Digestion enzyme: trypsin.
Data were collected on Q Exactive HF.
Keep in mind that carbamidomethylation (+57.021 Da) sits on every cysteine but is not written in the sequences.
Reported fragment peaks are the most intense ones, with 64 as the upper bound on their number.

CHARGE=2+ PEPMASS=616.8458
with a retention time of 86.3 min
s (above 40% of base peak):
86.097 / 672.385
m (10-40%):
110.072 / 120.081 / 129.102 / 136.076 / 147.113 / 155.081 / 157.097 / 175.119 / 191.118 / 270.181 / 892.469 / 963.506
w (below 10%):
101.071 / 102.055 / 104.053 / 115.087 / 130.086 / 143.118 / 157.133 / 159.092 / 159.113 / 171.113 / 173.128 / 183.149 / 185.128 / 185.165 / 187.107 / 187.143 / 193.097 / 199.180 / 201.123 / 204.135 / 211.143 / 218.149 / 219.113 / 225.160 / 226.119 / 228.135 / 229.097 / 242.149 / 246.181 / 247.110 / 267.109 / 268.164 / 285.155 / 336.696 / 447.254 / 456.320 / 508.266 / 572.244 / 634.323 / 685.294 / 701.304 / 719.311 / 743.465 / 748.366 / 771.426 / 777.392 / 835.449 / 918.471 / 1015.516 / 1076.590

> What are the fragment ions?
y1 +K (147.113), y6 (672.385), y6(2+) (336.696), y7 +Y (835.449), y8 +G (892.469), y9 +A (963.506), y10 +L (1076.590), b2 +GV (157.097), b3 +L (270.181), b8 (771.426), y1-17 (130.086), a2 (129.102), internal LA-28 (157.133), internal SL-28 (173.128), internal PL-28 (183.149), internal LA (185.128), internal SL (201.123), internal PL (211.143), internal LAG (242.149), immonium L/I (86.097), immonium Y (136.076)

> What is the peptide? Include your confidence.
GVLAGYPLDSLK (prob. 99%)

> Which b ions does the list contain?
b2, b3 and b8.

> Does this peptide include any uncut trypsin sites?
Zero.

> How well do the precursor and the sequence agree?
The calculated m/z equals 616.8479; accordingly, the error equals -3.4 ppm.

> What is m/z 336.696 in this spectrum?
Ion y6(2+) is the peak at m/z 336.696: the last 6 residues (PLDSLK), charge 2+.